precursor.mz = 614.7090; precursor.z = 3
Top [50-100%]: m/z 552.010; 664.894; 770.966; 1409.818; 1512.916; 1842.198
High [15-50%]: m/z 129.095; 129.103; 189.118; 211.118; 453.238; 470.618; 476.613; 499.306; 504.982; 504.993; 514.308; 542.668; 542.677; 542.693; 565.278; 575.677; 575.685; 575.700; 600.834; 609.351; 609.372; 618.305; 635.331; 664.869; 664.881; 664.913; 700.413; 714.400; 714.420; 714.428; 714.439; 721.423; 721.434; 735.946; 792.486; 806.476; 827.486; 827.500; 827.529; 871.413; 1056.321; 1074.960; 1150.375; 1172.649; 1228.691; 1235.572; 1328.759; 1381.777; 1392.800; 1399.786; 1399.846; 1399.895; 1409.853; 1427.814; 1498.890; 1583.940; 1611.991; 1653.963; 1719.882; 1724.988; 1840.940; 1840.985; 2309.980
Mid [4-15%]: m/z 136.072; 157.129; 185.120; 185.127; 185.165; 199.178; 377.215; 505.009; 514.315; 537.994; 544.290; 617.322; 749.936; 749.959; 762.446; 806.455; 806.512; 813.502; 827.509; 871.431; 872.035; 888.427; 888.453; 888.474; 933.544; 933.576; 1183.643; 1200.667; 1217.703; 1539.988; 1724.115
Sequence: ARNFERNKAIKVIIAV
Probability: 0.99
Elemental formula: C83H144N26O21; Calculated mass: 1841.0999 Da; Mass error: +2.8 ppm; Bonds covered: 9 of 15; Source protein: C-C chemokine receptor type 7 (CCR7, P32248); Location: 253-268; Residues the ladder does not order: A1-E5, R6-N7, K8-A9
Peak identities:
y2 189.118
b2-NH3 211.118
b9++ 544.290
b10++ 600.834
b5 618.305
b11++ 664.881
b12++ 714.420
b13-NH3++ 762.446
b13++ 770.966
b14++ 827.500
b7-NH3 871.413
b7 888.453
b10-NH3 1183.643
b10 1200.667
b11 1328.759
a12 1399.846
b12-H2O 1409.818
b12 1427.814
b14 1653.963
b15 1724.988

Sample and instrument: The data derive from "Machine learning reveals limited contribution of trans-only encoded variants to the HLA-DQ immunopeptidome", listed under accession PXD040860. Sample organism: Homo sapiens. Conditions of this sample: run type: fraction series; strain: IHW09060; material: HLA-homozygous B lymphoblastoid cells; medium: RPMI with 15% fetal bovine serum and sodium pyruvate; extract: HLA-DQ-bound peptides (SPVL3 antibody affinity eluate); fraction: RP-HPLC fraction 21. The peptides under study were measured in the absence of a protease digestion step. The instrument used was TripleTOF 5600.